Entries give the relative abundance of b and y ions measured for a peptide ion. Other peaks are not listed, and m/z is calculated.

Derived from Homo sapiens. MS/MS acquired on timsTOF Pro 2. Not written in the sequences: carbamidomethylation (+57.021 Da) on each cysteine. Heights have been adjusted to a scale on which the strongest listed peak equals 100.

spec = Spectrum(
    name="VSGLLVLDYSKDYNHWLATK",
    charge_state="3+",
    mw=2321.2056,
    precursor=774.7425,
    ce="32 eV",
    mzs=np.array([244.129, 319.198, 357.213, 432.282, 470.297, 516.767, 569.366, 618.361, 681.844, 682.450, 755.420, 763.375, 797.477, 820.889, 852.933, 877.431, 926.965, 983.507, 1040.049, 1068.560, 1088.557, 1112.076]),
    intensities=np.array([50, 28, 32, 58, 22, 53, 23, 37, 62, 41, 37, 49, 21, 47, 47, 58, 100, 46, 48, 92, 44, 49]),
    annotation=["b3", "y3", "b4", "y4", "b5", "y8^2", "b6", "y5", "y11^2", "b7", "y6", "y12^2", "b8", "y13^2", "b15^2", "y14^2", "y15^2", "y16^2", "y17^2", "y18^2", "b19^2", "y19^2"]
)

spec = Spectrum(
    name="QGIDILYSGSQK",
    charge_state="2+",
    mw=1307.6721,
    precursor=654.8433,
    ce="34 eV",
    mzs=np.array([419.225, 506.257, 669.320, 782.404, 803.430, 895.488, 1010.515, 1123.599, 1162.574, 1180.621]),
    intensities=np.array([87, 63, 73, 32, 100, 60, 64, 30, 14, 47]),
    annotation=["y4", "y5", "y6", "y7", "b7", "y8", "y9", "y10", "b11", "y11"]
)

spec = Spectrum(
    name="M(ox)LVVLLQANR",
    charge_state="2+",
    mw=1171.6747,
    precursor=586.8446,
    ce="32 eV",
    mzs=np.array([261.127, 289.162, 360.195, 360.199, 459.264, 488.258, 572.348, 601.342, 685.432, 714.426, 813.490, 813.494, 912.562, 1025.647]),
    intensities=np.array([37, 32, 53, 34, 36, 34, 17, 26, 25, 43, 100, 63, 39, 16]),
    annotation=["b2", "y2", "b3", "y3", "b4", "y4", "b5", "y5", "b6", "y6", "b7", "y7", "y8", "y9"]
)

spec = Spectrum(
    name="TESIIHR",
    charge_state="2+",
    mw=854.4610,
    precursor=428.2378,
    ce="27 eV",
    mzs=np.array([312.178, 318.130, 425.262, 431.214, 538.346, 544.298, 625.378, 754.421]),
    intensities=np.array([51, 39, 25, 34, 36, 17, 100, 20]),
    annotation=["y2", "b3", "y3", "b4", "y4", "b5", "y5", "y6"]
)

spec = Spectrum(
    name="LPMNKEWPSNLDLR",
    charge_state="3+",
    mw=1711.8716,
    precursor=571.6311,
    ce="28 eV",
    mzs=np.array([288.203, 403.230, 516.314, 599.290, 630.357, 686.354, 713.365, 751.875, 800.401, 814.442, 899.444, 1000.521, 1129.564]),
    intensities=np.array([55, 44, 24, 48, 54, 100, 50, 24, 73, 33, 6, 37, 28]),
    annotation=["y2", "y3", "y4", "b10^2", "y5", "y11^2", "b6", "y12^2", "y13^2", "y7", "b7", "y8", "y9"]
)

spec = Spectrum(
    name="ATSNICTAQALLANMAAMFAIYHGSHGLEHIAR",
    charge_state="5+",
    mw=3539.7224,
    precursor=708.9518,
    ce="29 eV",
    mzs=np.array([398.227, 538.783, 607.313, 625.342, 748.329, 780.905, 819.367, 854.439, 919.960, 932.506, 947.425, 955.478, 990.997, 1018.462, 1056.517, 1113.538, 1131.546, 1149.057, 1205.599]),
    intensities=np.array([79, 51, 44, 48, 50, 40, 44, 70, 100, 31, 58, 60, 47, 24, 42, 33, 30, 23, 53]),
    annotation=["y7^2", "y10^2", "y11^2", "y5", "b7", "y14^2", "b8", "y15^2", "y16^2", "y8", "b9", "y17^2", "y18^2", "b10", "y19^2", "y20^2", "b11", "y21^2", "y22^2"]
)

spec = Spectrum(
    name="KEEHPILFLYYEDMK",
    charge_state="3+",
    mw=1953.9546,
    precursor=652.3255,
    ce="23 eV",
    mzs=np.array([278.153, 424.237, 497.771, 554.313, 635.845, 685.286, 716.365, 848.349, 913.937, 961.434, 994.536, 1108.502, 1221.586, 1270.683]),
    intensities=np.array([89, 81, 32, 53, 78, 75, 100, 53, 71, 52, 46, 24, 55, 46]),
    annotation=["y2", "b7^2", "b8^2", "b9^2", "b10^2", "y5", "y11^2", "y6", "y14^2", "y7", "b8", "y8", "y9", "b10"]
)